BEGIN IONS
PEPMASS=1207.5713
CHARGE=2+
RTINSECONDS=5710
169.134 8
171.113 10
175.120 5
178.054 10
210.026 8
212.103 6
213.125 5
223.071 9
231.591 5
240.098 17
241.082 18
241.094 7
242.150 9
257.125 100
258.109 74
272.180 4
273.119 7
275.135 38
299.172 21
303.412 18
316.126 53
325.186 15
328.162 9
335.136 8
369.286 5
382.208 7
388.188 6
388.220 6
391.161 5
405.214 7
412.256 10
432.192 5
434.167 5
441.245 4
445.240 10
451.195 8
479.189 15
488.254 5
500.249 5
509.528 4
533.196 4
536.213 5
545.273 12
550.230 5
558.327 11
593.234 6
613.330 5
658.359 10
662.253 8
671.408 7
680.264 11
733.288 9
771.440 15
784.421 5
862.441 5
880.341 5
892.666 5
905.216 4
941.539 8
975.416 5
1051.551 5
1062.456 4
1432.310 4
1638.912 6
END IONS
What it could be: {"[+43.0058]-TNGYNSAEDGFGPVQYLLGIQQ": "40%", "another sequence or form": "60%"}
Precursor neutral mass: 2413.128 Da
Peaks accounted for: {"y_2-H2O": 257.125, "y_2-NH3": 258.109, "b_3": 316.126, "y_2": 275.135, "GIQ internal": 299.172, "b_4": 479.189, "PVQ internal": 325.186, "y_5": 558.327, "b_6": 680.264, "LGIQ internal": 412.256, "y_4": 445.240, "b_7-H2O": 733.288, "NGY internal": 335.136, "b_6-H2O": 662.253, "a_4": 451.195, "b_2-H2O": 241.094, "QYL internal": 405.214, "GPVQ internal": 382.208, "y_6": 671.408, "NSA internal": 273.119, "y_3": 388.220, "b_5": 593.234, "PVQY internal": 488.254, "b_8": 880.341}

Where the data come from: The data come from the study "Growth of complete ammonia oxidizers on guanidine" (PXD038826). In terms of species, the sample is from Candidatus Nitrospira inopinata. Proteins were proteolysed with trypsin. Instrument: Q Exactive HF (fragmentation by HCD).